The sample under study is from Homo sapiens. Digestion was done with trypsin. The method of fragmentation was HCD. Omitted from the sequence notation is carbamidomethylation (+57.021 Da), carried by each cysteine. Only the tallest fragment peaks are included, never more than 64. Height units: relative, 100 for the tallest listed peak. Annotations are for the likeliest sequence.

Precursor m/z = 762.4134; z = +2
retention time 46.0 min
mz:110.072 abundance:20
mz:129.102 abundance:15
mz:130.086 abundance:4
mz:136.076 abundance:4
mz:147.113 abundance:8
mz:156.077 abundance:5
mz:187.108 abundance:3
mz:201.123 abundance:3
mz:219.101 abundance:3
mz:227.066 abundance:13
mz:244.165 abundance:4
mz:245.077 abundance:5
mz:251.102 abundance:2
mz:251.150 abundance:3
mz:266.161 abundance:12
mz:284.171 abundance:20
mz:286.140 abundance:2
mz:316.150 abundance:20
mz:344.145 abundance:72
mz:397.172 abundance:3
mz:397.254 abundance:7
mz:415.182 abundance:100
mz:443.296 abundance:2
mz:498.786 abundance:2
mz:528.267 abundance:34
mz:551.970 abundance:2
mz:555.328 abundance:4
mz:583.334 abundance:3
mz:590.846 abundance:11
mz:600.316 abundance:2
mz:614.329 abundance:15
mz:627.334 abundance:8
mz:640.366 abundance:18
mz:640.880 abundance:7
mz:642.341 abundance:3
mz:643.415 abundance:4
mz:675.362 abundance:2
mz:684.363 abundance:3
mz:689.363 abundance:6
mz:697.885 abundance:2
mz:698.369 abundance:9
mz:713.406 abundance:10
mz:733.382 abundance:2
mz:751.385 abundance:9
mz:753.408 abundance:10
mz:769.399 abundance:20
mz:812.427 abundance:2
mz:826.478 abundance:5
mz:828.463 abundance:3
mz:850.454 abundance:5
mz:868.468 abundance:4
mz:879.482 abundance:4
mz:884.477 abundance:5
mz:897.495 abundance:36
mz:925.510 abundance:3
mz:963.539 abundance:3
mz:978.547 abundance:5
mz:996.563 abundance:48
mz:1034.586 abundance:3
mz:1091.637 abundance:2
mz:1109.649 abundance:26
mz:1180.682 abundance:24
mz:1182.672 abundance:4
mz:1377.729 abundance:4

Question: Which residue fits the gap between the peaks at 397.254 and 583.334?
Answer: The two peaks differ by 186.080; this matches tryptophan (W), residue mass 186.079.

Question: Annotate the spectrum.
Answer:
  147.113 y1 +K
  284.171 y2 +H
  397.254 y3 +L
  583.334 y4 +W
  769.399 y6 +EG
  897.495 y7 +K
  996.563 y8 +V
  498.786 y8²⁺
  1109.649 y9 +I
  555.328 y9²⁺
  1180.682 y10 +A
  590.846 y10²⁺
  245.077 b2 +[+42.0106]-SD
  344.145 b3 +V
  415.182 b4 +A
  528.267 b5 +I
  627.334 b6 +V
  884.477 b8 +KE
  1377.729 b12
  689.363 b12²⁺
  129.102 y1-H2O
  130.086 y1-NH3
  266.161 y2-H2O
  751.385 y6-H2O
  879.482 y7-H2O
  978.547 y8-H2O
  1091.637 y9-H2O
  227.066 b2-H2O
  397.172 b4-H2O
  316.150 a3
  753.408 parent-H2O²⁺
  251.150 int LH
  286.140 int DVA
  110.072 imm. H

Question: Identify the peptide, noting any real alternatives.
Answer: [+42.0106]-SDVAIVKEGWLHK
P(correct): 0.99
Competing matches: none in contention

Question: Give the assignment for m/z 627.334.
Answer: m/z 627.334 is b6: the first 6 residues (SDVAIV), charge 1+.